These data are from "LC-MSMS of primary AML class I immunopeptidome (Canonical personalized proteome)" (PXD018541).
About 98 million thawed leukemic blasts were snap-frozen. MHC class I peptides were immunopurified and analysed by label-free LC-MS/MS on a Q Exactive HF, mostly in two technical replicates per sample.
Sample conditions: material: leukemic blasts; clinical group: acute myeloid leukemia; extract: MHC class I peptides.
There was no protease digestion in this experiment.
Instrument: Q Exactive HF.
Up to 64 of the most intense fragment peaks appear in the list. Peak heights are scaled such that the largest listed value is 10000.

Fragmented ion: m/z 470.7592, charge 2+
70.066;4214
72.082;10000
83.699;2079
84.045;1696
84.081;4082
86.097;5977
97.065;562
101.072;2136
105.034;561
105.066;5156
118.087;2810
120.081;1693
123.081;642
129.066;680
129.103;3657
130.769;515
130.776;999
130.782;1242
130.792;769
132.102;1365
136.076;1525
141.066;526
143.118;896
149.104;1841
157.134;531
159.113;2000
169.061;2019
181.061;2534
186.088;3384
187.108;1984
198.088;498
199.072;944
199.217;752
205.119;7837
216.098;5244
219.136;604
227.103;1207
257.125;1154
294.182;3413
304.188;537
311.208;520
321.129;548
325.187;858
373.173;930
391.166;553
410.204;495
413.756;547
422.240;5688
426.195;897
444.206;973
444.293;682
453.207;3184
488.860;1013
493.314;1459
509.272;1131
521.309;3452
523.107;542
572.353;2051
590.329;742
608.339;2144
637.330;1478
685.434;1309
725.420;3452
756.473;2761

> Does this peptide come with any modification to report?
No modifications to list.

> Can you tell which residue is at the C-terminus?
It is valine (V).

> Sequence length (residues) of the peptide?
Residue count: 9.

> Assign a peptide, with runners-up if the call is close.
1. SQPPVQVSV (confidence 0.99)

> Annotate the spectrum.
72.082: imm(V) | 205.119: y2 | 422.240: internal-QPPV | 216.098: b2 | 70.066: imm(P) | 521.309: internal-PPVQV | 725.420: y7 | 294.182: internal-PPV | 118.087: y1 | 608.339: internal-PPVQVS | 101.072: imm(Q) | 187.108: y2-H2O | 84.045: imm(Q-NH3) | 637.330: b6 | 509.272: b5 | 199.072: b2-NH3 | 325.187: internal-PVQ | 304.188: y3 | 198.088: b2-H2O | 410.204: b4

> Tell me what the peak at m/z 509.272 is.
m/z 509.272, ion b5, the first 5 residues (SQPPV), charge 1+.

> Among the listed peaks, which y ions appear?
y1, y2, y3 and y7.